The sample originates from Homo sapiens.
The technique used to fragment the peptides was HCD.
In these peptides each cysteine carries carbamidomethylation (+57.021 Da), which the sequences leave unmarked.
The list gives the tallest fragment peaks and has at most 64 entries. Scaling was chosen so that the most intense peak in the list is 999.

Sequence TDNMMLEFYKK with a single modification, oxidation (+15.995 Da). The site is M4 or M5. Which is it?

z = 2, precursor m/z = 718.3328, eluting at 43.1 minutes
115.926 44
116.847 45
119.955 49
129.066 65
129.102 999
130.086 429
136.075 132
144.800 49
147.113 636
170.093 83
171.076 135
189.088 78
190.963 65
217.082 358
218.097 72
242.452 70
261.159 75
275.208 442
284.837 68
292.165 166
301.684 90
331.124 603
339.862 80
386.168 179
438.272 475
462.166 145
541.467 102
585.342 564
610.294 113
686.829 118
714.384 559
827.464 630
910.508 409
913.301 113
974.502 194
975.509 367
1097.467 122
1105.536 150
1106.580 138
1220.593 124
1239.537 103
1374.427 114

The modified residue is M5: TDNMM(ox)LEFYKK. The observation of b4 at 462.166 and y7 at 974.502 is consistent with M5 and inconsistent with M4.

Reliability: 0.99
Fragment ions: 147.113 is y1, 275.208 is y2, 438.272 is y3, 585.342 is y4, 714.384 is y5, 827.464 is y6, 974.502 is y7, 1105.536 is y8, 610.294 is y9²⁺, 217.082 is b2, 331.124 is b3, 462.166 is b4, 129.102 is y1-H2O, 130.086 is y1-NH3, 910.508 is y7-CH4SO, 1097.467 is b9-CH4SO, 189.088 is a2, 292.165 is internal-YK, 136.075 is immonium Y